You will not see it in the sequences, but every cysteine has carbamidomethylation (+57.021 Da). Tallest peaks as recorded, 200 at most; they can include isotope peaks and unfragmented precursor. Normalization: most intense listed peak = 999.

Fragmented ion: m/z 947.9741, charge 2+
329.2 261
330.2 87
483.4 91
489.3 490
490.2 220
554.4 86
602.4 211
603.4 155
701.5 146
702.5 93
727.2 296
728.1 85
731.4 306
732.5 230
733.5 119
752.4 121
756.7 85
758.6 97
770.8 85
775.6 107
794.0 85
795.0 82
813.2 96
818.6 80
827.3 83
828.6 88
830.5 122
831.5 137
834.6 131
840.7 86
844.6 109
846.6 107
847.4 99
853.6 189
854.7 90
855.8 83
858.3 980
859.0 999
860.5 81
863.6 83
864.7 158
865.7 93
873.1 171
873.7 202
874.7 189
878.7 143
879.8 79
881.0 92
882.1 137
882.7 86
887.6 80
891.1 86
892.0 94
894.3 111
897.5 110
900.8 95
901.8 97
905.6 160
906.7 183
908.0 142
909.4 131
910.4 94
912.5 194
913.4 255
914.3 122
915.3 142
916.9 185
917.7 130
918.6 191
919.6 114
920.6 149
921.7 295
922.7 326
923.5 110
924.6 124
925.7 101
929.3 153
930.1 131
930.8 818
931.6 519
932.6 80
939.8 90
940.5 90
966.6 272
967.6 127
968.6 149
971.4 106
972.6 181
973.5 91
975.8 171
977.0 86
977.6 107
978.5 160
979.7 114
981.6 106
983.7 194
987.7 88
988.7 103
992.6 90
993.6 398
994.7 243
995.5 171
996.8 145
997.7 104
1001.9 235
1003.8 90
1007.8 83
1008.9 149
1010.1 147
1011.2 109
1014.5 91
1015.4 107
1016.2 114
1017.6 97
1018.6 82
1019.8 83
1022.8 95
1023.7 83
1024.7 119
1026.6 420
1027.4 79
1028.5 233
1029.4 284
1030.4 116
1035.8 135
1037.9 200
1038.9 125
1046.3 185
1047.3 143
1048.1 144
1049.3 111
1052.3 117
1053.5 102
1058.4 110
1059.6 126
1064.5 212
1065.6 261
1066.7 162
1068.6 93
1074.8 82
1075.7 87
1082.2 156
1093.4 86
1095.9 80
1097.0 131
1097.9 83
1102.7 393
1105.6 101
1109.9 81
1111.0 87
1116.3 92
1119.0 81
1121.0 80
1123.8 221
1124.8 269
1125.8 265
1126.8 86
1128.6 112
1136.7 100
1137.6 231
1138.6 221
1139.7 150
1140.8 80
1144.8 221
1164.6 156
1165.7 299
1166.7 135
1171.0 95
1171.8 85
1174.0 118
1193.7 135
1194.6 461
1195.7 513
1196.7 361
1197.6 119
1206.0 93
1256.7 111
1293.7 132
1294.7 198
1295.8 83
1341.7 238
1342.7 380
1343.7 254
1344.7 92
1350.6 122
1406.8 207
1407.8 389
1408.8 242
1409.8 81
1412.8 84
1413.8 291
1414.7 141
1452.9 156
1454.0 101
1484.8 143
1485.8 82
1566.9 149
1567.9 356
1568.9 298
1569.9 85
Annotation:
  329.2 y(3)
  489.3 y(4)
  602.4 y(5)
  731.4 y(6)
  830.5 y(7)
  977.6 y(8)
  1137.6 y(9)
  1194.6 y(10)
  1341.7 y(11)
  1412.8 y(12)
  483.4 b(6)
  554.4 b(7)
  701.5 b(8)
  758.6 b(9)
  918.6 b(10)
  1065.6 b(11)
  1164.6 b(12)
  1293.7 b(13)
  1406.8 b(14)
  1566.9 b(15)
  490.2 y(4) isotope
  919.6 b(10) isotope
  1066.7 b(11) isotope
Ranked matches:
- AVAGLAAFGCFVELCPGR [strong, 90%]
Mods: only the fixed ones; Molecular formula: C84H131N23O23S2; Calculated mass: 1893.9230 Da; Precursor error: +5.6 ppm; Explained intensity: 14%; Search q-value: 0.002; Protein: polyribonucleotide nucleotidyltransferase (PNP, Q1G2Y1); Residues: 737-754

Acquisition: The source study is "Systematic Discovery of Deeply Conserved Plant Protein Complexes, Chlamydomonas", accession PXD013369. The sample was obtained from Chlamydomonas reinhardtii. Sample details: run type: fraction series; strain: UTEX 2337 (cell wall-less); material: whole cells; extract: nuclear extract (CelLytic PN kit); method: size exclusion fractionation (BioSep-SEC-s4000), Orbitrap Fusion; fraction: 27. The proteins had been digested by trypsin. Fragment m/z values are accurate only to about 0.5.